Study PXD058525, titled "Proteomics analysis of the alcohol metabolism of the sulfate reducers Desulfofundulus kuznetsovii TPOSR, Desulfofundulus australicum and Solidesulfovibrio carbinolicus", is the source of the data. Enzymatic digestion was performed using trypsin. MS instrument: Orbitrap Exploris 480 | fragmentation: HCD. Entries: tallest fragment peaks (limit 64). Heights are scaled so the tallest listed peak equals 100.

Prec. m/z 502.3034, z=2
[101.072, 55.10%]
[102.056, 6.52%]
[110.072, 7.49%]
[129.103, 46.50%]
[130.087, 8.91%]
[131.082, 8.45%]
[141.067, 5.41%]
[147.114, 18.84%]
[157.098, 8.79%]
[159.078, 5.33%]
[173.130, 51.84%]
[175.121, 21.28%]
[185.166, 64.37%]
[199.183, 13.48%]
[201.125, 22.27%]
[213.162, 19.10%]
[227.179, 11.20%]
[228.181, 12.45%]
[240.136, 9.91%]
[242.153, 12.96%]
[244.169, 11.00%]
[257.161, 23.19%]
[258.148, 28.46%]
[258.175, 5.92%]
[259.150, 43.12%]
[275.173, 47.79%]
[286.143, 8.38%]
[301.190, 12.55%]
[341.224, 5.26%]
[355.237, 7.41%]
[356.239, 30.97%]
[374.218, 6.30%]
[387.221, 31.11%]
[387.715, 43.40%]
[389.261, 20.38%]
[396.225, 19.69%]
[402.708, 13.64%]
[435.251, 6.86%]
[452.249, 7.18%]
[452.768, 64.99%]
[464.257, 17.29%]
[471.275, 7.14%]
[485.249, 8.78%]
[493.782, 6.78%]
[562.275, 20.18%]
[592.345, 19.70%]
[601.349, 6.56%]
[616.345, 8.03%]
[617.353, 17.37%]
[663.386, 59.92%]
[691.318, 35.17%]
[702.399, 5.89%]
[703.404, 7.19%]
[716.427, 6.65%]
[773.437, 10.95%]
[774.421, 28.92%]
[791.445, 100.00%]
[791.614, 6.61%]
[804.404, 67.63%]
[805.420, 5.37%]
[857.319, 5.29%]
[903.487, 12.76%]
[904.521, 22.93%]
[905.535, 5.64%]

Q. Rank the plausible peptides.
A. VLQAKYGPK
Probability correct: 0.99

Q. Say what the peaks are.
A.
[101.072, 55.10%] imm Q
[102.056, 6.52%] unknown
[110.072, 7.49%] unknown
[129.103, 46.50%] y1-H2O
[130.087, 8.91%] y1-NH3
[131.082, 8.45%] unknown
[141.067, 5.41%] unknown
[147.114, 18.84%] y1
[157.098, 8.79%] unknown
[159.078, 5.33%] unknown
[173.130, 51.84%] unknown
[175.121, 21.28%] unknown
[185.166, 64.37%] a2
[199.183, 13.48%] unknown
[201.125, 22.27%] unknown
[213.162, 19.10%] b2
[227.179, 11.20%] unknown
[228.181, 12.45%] unknown
[240.136, 9.91%] unknown
[242.153, 12.96%] unknown
[244.169, 11.00%] y2
[257.161, 23.19%] unknown
[258.148, 28.46%] unknown
[258.175, 5.92%] unknown
[259.150, 43.12%] unknown
[275.173, 47.79%] unknown
[286.143, 8.38%] unknown
[301.190, 12.55%] y3
[341.224, 5.26%] b3
[355.237, 7.41%] unknown
[356.239, 30.97%] unknown
[374.218, 6.30%] unknown
[387.221, 31.11%] unknown
[387.715, 43.40%] y7-NH3++
[389.261, 20.38%] unknown
[396.225, 19.69%] y7++
[402.708, 13.64%] unknown
[435.251, 6.86%] unknown
[452.249, 7.18%] unknown
[452.768, 64.99%] y8++
[464.257, 17.29%] y4
[471.275, 7.14%] unknown
[485.249, 8.78%] unknown
[493.782, 6.78%] p-NH3++
[562.275, 20.18%] unknown
[592.345, 19.70%] y5
[601.349, 6.56%] unknown
[616.345, 8.03%] unknown
[617.353, 17.37%] unknown
[663.386, 59.92%] y6
[691.318, 35.17%] unknown
[702.399, 5.89%] unknown
[703.404, 7.19%] b6
[716.427, 6.65%] unknown
[773.437, 10.95%] unknown
[774.421, 28.92%] y7-NH3
[791.445, 100.00%] y7
[791.614, 6.61%] unknown
[804.404, 67.63%] unknown
[805.420, 5.37%] unknown
[857.319, 5.29%] unknown
[903.487, 12.76%] unknown
[904.521, 22.93%] y8
[905.535, 5.64%] unknown

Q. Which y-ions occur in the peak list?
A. y1, y2, y3, y4, y5, y6, y7 and y8.